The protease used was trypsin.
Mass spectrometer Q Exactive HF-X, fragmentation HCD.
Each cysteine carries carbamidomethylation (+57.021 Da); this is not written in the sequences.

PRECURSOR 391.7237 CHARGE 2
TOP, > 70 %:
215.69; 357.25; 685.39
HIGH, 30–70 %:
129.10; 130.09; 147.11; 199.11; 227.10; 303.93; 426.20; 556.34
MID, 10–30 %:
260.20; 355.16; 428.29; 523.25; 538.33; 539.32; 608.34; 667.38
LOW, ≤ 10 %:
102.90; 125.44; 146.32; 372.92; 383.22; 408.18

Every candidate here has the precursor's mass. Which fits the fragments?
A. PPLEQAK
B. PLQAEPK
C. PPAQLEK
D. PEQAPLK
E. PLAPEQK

D; PEQAPLK.

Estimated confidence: 0.99
Assignments:
129.10 y1-H2O
130.09 y1-NH3
147.11 y1
199.11 a2
227.10 b2
260.20 y2
355.16 b3
357.25 y3
383.22 precursor-NH3 2+
408.18 b4-H2O
426.20 b4
428.29 y4
523.25 b5
539.32 y5-NH3
556.34 y5
667.38 y6-H2O
685.39 y6